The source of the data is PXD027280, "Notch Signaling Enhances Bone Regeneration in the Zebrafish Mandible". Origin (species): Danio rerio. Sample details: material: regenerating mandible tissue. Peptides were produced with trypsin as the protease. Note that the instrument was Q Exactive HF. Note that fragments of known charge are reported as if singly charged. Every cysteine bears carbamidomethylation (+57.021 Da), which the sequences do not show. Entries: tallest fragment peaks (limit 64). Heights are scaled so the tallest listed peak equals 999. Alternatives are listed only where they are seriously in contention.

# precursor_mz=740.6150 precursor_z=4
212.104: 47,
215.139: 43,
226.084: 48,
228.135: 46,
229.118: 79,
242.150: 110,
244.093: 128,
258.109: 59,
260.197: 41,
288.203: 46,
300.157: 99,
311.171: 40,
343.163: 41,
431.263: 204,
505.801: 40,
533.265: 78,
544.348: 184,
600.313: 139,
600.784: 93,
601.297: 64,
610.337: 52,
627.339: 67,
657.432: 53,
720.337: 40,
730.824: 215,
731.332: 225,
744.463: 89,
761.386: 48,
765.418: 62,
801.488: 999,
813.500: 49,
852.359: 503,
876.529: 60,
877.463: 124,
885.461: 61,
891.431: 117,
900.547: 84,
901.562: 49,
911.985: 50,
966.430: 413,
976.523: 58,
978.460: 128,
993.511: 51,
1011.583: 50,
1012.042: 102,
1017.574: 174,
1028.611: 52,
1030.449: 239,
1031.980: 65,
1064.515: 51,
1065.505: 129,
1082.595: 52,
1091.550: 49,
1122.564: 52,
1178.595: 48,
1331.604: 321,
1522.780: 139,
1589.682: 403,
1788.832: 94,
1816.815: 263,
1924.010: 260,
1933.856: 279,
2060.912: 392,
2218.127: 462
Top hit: RITNDAREDEMEENLDQVGSIIGNLK [0.99]
Modifications: none; Calculated mass: 2958.4353 Da; Explained intensity: 55%; Cleavages seen: 15 of 25; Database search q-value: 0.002; From protein: Synaptosomal-associated protein (snap23.1, A0A8M2B5L7); Protein positions: 170-195; Measured neutral mass: 2958.431 Da
Annotation:
212.104: 47 = ?,
215.139: 43 = internal IT,
226.084: 48 = internal EN-H2O,
228.135: 46 = internal NL,
229.118: 79 = internal LD,
242.150: 110 = ?,
244.093: 128 = internal EN,
258.109: 59 = ?,
260.197: 41 = y2,
288.203: 46 = ?,
300.157: 99 = ?,
311.171: 40 = ?,
343.163: 41 = internal NLD,
431.263: 204 = y4,
505.801: 40 = y10-H2O²⁺,
533.265: 78 = ?,
544.348: 184 = y5,
600.313: 139 = b5,
600.784: 93 = b10²⁺,
601.297: 64 = ?,
610.337: 52 = ?,
627.339: 67 = ?,
657.432: 53 = y6,
720.337: 40 = b18³⁺,
730.824: 215 = b12²⁺,
731.332: 225 = ?,
744.463: 89 = y7,
761.386: 48 = ?,
765.418: 62 = ?,
801.488: 999 = y8,
813.500: 49 = ?,
852.359: 503 = b14²⁺,
876.529: 60 = ?,
877.463: 124 = ?,
885.461: 61 = ?,
891.431: 117 = ?,
900.547: 84 = y9,
901.562: 49 = ?,
911.985: 50 = ?,
966.430: 413 = b16²⁺,
976.523: 58 = ?,
978.460: 128 = ?,
993.511: 51 = ?,
1011.583: 50 = y10-NH3,
1012.042: 102 = ?,
1017.574: 174 = ?,
1028.611: 52 = y10,
1030.449: 239 = b17²⁺,
1031.980: 65 = ?,
1064.515: 51 = ?,
1065.505: 129 = ?,
1082.595: 52 = ?,
1091.550: 49 = ?,
1122.564: 52 = ?,
1178.595: 48 = ?,
1331.604: 321 = b11,
1522.780: 139 = ?,
1589.682: 403 = b13,
1788.832: 94 = a15,
1816.815: 263 = b15,
1924.010: 260 = ?,
1933.856: 279 = ?,
2060.912: 392 = ?,
2218.127: 462 = ?